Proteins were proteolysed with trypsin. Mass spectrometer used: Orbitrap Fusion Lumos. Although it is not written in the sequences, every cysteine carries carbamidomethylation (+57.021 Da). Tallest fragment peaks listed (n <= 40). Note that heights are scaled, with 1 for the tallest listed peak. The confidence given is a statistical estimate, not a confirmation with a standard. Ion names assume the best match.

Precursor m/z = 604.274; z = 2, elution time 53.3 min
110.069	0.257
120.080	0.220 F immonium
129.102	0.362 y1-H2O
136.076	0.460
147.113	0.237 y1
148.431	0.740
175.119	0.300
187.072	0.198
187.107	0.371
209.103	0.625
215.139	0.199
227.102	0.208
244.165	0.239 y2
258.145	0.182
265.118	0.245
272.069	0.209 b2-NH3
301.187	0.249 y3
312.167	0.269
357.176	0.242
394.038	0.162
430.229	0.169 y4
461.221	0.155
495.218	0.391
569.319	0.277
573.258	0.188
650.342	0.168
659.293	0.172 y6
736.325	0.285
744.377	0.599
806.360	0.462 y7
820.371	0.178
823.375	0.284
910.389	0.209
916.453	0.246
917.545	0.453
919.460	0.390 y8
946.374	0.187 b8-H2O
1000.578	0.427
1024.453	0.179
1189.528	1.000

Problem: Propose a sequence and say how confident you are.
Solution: {"QCIFNDEGPK": 0.99}

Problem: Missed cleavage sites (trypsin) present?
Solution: No, none.

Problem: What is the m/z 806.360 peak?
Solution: The peak at m/z 806.360 is assigned to y7, which represents the last 7 residues (FNDEGPK), charge 1+.